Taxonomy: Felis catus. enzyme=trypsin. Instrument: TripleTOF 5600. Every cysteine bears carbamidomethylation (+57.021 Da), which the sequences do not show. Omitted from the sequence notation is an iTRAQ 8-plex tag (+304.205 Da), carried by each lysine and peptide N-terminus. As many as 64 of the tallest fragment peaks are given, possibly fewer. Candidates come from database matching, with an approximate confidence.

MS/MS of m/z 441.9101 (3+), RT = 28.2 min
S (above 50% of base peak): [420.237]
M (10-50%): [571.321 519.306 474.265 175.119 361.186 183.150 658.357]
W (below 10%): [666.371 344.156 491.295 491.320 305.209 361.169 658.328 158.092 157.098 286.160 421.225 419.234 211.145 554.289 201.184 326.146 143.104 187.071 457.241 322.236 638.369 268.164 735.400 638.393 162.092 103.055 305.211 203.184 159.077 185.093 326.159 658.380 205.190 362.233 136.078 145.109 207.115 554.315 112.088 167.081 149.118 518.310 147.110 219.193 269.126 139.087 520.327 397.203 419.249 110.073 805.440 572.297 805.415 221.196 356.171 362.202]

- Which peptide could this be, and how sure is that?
  DVFSPIGER
Confidence: 99%

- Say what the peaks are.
  - 420.237: b1
- 571.321: y5
- 519.306: b2
- 474.265: y4
- 175.119: y1
- 361.186: y3
- 183.150: internal PI-CO
- 658.357: y6
- 666.371: b3
- 344.156: y3-NH3
- 491.320: a2
- 158.092: y1-NH3
- 157.098: internal SP-CO
- 286.160: y5 2+
- 211.145: internal PI
- 554.289: y5-NH3
- 187.071: internal GE
- 457.241: y4-NH3
- 268.164: internal PIG
- 735.400: b4-H2O
- 638.393: a3
- 305.211: tag ion
- 159.077: internal GE-CO
- 185.093: internal SP
- 112.088: immonium R-NH3
- 167.081: internal SP-H2O
- 805.415: y7

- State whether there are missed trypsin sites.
  No.